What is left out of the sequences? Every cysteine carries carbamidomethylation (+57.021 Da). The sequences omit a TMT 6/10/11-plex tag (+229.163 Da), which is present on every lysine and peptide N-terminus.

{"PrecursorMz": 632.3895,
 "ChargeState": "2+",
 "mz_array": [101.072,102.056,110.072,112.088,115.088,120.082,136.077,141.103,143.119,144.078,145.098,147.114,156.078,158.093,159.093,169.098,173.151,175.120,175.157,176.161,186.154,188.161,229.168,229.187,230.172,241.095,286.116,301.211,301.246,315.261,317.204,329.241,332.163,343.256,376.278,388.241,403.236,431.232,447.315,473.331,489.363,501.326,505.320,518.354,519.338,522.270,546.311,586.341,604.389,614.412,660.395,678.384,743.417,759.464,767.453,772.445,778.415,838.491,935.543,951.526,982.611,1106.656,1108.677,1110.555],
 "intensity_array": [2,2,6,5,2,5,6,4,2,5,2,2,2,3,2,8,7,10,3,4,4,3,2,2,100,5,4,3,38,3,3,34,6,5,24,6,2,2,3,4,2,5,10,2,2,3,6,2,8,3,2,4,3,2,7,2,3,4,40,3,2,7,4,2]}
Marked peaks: {"376.28": "y1", "505.32": "y2", "604.39": "y3", "767.45": "y4", "838.49": "y5", "935.54": "y6", "329.24": "b1", "660.40": "b4", "759.46": "b5", "301.25": "a1", "332.16": "internal-PAY", "431.23": "internal-PAYV", "102.06": "Imm-E", "136.08": "Imm-Y", "230.17": "cleaved tag"}
Peptide candidates: {"VPAYVEK": 0.99}
Modifications: only the fixed ones
Elemental formula: C54[13C]8H100N10[15N]2O15
Monoisotopic mass: 1262.7640 Da
Precursor mass error: +0.3 ppm
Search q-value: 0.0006
Observed mass: 1262.764 Da

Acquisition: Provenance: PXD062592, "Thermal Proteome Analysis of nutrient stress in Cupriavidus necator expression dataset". Species: Cupriavidus necator H16. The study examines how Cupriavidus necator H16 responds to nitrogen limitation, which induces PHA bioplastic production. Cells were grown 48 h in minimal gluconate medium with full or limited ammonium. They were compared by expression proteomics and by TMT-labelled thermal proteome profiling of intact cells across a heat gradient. The sample: strain: H16; material: cells. Cleaved with trypsin. Run on Q Exactive. Processing: isotope clusters collapsed and converted to charge 1; other peaks left as measured.